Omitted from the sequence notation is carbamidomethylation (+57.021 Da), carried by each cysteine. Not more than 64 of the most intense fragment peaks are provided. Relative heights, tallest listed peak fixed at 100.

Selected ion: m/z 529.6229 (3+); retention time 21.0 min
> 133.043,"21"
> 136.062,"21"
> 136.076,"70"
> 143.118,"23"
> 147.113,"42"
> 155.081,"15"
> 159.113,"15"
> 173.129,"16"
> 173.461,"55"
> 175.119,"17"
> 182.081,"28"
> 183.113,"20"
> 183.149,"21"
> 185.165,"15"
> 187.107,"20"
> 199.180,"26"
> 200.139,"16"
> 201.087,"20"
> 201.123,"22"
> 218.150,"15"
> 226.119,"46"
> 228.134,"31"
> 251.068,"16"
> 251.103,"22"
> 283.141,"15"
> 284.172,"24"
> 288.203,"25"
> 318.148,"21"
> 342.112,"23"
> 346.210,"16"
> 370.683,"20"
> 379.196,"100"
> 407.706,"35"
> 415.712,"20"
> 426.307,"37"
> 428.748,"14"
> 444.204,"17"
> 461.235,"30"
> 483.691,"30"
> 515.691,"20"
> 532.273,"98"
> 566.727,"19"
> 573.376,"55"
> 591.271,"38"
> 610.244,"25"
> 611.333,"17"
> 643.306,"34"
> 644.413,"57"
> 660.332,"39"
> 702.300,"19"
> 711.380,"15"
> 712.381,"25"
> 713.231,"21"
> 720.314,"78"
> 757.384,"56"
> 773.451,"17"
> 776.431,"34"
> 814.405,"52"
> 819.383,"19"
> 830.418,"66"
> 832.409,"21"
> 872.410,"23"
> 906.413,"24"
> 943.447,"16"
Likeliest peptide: KVVVFAEGPQADQAK 99%
Error: +0.3 ppm
Explained intensity: 41%
Bond coverage: 11 of 14
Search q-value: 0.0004
Identified fragments:
> 133.043,"21" "unassigned"
> 136.062,"21" "unassigned"
> 136.076,"70" "unassigned"
> 143.118,"23" "unassigned"
> 147.113,"42" "y1"
> 155.081,"15" "unassigned"
> 159.113,"15" "unassigned"
> 173.129,"16" "unassigned"
> 173.461,"55" "unassigned"
> 175.119,"17" "unassigned"
> 182.081,"28" "unassigned"
> 183.113,"20" "unassigned"
> 183.149,"21" "unassigned"
> 185.165,"15" "unassigned"
> 187.107,"20" "unassigned"
> 199.180,"26" "unassigned"
> 200.139,"16" "y2-H2O"
> 201.087,"20" "unassigned"
> 201.123,"22" "y2-NH3"
> 218.150,"15" "y2"
> 226.119,"46" "unassigned"
> 228.134,"31" "unassigned"
> 251.068,"16" "unassigned"
> 251.103,"22" "unassigned"
> 283.141,"15" "int(GPQ)"
> 284.172,"24" "unassigned"
> 288.203,"25" "unassigned"
> 318.148,"21" "unassigned"
> 342.112,"23" "unassigned"
> 346.210,"16" "y3"
> 370.683,"20" "y7-NH3++"
> 379.196,"100" "y7++"
> 407.706,"35" "y8++"
> 415.712,"20" "unassigned"
> 426.307,"37" "b4"
> 428.748,"14" "unassigned"
> 444.204,"17" "y4-NH3"
> 461.235,"30" "y4"
> 483.691,"30" "unassigned"
> 515.691,"20" "unassigned"
> 532.273,"98" "y5"
> 566.727,"19" "unassigned"
> 573.376,"55" "b5"
> 591.271,"38" "unassigned"
> 610.244,"25" "unassigned"
> 611.333,"17" "unassigned"
> 643.306,"34" "y6-NH3"
> 644.413,"57" "b6"
> 660.332,"39" "y6"
> 702.300,"19" "unassigned"
> 711.380,"15" "unassigned"
> 712.381,"25" "unassigned"
> 713.231,"21" "unassigned"
> 720.314,"78" "unassigned"
> 757.384,"56" "y7"
> 773.451,"17" "b7"
> 776.431,"34" "unassigned"
> 814.405,"52" "y8"
> 819.383,"19" "unassigned"
> 830.418,"66" "unassigned"
> 832.409,"21" "unassigned"
> 872.410,"23" "unassigned"
> 906.413,"24" "unassigned"
> 943.447,"16" "y9"

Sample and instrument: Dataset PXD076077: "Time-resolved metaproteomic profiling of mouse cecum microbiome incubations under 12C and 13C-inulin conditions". Mouse cecal microbial communities were incubated anaerobically in diluted medium with inulin, either unlabeled or uniformly 13C-labeled, to trace substrate assimilation into proteins by proteomic stable isotope probing. Samples were taken over a 24-hour time course (0–24 h) with biological replicates and analysed by label-free metaproteomics. For digestion, trypsin was used. The peptide ions were fragmented by HCD; the mass spectrometer was Orbitrap Fusion.